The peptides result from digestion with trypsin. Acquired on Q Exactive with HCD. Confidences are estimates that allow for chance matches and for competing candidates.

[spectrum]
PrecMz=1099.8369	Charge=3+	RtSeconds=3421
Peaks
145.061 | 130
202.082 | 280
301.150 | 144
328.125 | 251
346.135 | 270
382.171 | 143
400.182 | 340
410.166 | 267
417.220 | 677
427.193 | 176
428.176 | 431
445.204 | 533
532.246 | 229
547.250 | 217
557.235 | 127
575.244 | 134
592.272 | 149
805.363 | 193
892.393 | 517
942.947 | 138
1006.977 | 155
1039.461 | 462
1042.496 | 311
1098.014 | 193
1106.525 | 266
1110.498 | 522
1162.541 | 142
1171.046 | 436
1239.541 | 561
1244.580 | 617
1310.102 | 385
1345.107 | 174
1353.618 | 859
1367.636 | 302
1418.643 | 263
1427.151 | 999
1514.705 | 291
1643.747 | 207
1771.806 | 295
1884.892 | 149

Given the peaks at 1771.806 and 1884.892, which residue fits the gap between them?
Between the peaks lies a gap of 113.086, matching leucine or isoleucine (L/I), for which the residue mass is 113.084.

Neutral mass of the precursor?
By the relation M = (m/z − 1.00728) × 3, M is 3296.489 Da.

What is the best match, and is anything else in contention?
* GSSNVFSMFEQAQIQEFKEAFSC(+57.02)IDQNR, probability 0.99

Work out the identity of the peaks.
145.061 b2, 202.082 int(SN), 301.150 int(SNV), 328.125 b4-H2O, 346.135 b4, 417.220 y3, 427.193 b5-H2O, 428.176 b5-NH3, 445.204 b5, 532.246 y4, 575.244 b6-NH3, 592.272 b6, 805.363 y6, 892.393 y7, 942.947 y15(2+), 1006.977 y16(2+), 1039.461 y8, 1042.496 y17(2+), 1098.014 y18-NH3(2+), 1106.525 y18(2+), 1110.498 y9, 1162.541 y19-NH3(2+), 1171.046 y19(2+), 1239.541 y10, 1244.580 y20(2+), 1310.102 y21(2+), 1345.107 y22-NH3(2+), 1353.618 y22(2+), 1367.636 y11, 1418.643 y23-NH3(2+), 1427.151 y23(2+), 1514.705 y12, 1643.747 y13, 1771.806 y14, 1884.892 y15

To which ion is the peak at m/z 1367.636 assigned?
mz=1367.636; ion=y11; description=the last 11 residues (KEAFSCIDQNR), charge 1+

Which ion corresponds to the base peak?
m/z 1427.151, ion y23(2+), the last 23 residues (FSMFEQAQIQEFKEAFSCIDQNR), charge 2+.

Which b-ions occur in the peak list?
b2, b4, b5 and b6.

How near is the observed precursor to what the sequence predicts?
From the calculated m/z, 1099.8362, an error of +0.7 ppm follows.